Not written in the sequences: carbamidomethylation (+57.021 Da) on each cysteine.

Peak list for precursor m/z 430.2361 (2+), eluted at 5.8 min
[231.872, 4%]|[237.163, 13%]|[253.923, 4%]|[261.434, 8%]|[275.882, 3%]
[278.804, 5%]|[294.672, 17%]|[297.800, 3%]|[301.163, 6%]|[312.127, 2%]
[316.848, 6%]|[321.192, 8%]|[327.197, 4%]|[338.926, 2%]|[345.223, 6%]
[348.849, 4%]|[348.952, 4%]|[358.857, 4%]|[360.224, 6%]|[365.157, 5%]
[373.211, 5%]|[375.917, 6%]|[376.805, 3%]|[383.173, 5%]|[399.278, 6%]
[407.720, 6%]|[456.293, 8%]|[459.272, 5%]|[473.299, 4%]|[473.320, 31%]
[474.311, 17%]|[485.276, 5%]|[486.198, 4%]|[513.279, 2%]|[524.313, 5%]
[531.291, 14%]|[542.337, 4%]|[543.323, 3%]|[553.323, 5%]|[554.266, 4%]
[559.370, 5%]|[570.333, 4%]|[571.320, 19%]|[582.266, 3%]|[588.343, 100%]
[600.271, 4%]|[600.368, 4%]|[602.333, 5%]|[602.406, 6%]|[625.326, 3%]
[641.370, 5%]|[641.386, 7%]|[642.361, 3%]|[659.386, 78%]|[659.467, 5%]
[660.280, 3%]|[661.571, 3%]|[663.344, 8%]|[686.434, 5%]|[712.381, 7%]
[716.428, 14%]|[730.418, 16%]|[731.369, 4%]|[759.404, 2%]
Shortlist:
1. EAAN[Deamidated]GRLK (99%)
Modifications: deamidation on N4
Error: +2.0 ppm
Intensity explained: 52%
Bond coverage: 5 of 7
Protein's organism: Brucella abortus
Order not fixed by the main ion series: G5-R6, L7-K8
Ions assigned:
* 237.163 = y4^2
* 294.672 = y5^2
* 399.278 = y3-NH3
* 456.293 = y4-NH3
* 473.320 = y4
* 571.320 = y5-NH3
* 582.266 = b6-H2O
* 588.343 = y5
* 600.271 = b6
* 642.361 = y6-NH3
* 659.386 = y6
* 730.418 = y7

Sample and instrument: Material from Brucella abortus was analysed. Conditions of this sample: material: cell lysate; extract: Strep-tag affinity pull-down of MpcA (MagStrep XT beads). Protein cleavage by trypsin. MS/MS acquired on timsTOF Pro.